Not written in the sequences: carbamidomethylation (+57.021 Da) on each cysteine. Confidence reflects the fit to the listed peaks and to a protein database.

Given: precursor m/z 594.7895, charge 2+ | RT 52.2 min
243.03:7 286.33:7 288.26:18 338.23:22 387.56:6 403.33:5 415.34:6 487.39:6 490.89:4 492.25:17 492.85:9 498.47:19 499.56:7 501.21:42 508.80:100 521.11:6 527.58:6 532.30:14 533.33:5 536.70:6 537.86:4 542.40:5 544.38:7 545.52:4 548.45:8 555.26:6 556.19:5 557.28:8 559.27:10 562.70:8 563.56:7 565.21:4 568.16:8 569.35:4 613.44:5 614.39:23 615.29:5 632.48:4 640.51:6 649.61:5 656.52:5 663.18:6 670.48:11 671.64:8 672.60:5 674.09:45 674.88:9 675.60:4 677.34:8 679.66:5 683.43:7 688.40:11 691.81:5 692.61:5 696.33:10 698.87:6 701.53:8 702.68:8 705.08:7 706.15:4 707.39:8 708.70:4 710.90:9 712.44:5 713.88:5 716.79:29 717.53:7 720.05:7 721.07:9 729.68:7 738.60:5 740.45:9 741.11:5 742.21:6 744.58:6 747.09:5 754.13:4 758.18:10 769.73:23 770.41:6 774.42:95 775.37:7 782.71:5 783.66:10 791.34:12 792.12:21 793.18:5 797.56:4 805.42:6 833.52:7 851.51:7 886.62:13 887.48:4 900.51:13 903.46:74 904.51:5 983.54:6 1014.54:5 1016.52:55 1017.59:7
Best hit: TALECLYYR
Confidence: 0.99
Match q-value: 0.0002 | Source protein: Tektin (TEKT5, E1C109) | Position in protein: 188-196 | Taxon: Gallus gallus
Identified fragments:
  338.23 y2
  501.21 y3
  614.39 y4
  774.42 y5
  903.46 y6
  1016.52 y7
  508.80 y7++
  415.34 b4
  688.40 b6
  851.51 b7
  1014.54 b8
  557.28 b5-H2O
  833.52 b7-H2O
  615.29 y4 M+1
  775.37 y5 M+1
  904.51 y6 M+1
  1017.59 y7 M+1

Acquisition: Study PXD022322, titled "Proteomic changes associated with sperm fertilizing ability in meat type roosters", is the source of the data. The biological source of the sample is Gallus gallus. The sample: material: spermatozoa. Enzyme used for proteolysis: trypsin. The experiment used LTQ Orbitrap Velos as its mass spectrometer. Low-resolution MS/MS; allow 0.5 m/z on fragment masses.